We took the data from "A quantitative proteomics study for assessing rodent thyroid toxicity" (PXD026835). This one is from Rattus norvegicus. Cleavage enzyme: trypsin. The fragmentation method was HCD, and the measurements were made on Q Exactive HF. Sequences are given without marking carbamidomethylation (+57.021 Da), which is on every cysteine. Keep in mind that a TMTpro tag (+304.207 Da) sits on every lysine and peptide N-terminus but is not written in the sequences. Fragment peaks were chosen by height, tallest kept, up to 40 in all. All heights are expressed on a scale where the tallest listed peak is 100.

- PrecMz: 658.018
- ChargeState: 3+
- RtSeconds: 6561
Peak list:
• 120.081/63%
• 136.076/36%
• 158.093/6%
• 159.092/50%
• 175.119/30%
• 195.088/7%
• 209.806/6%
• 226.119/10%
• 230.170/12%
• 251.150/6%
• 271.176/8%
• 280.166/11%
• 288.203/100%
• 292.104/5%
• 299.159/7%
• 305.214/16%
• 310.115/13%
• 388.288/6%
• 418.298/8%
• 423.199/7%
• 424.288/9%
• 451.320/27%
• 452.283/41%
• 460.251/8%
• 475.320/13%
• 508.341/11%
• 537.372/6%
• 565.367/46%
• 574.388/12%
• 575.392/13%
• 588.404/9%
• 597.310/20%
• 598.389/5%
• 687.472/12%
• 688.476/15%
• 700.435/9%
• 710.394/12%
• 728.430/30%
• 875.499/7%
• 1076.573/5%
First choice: FLYFSNWLHGDIR, probability 99%
Explained intensity: 76%
Bonds covered: 10 of 12
Source protein: Methanethiol oxidase (Selenbp1, Q8VIF7)
Protein's organism: Rattus norvegicus
Observed mass: 1971.032 Da
Order not fixed by the main ion series: S5-N6, G10-D11
Peak labels: 120.08 = immonium F; 136.08 = immonium Y; 158.09 = y1-NH3; 159.09 = immonium W; 175.12 = y1; 195.09 = int HG; 251.15 = int LH; 271.18 = y2-NH3; 288.20 = y2; 299.16 = y5(2+); 305.21 = tag ion; 310.12 = int HGD; 423.20 = int LHGD; 424.29 = a1; 452.28 = b1; 460.25 = y4; 537.37 = a2; 565.37 = b2; 597.31 = y5; 700.44 = a3; 710.39 = y6; 728.43 = b3; 875.50 = b4; 1076.57 = b6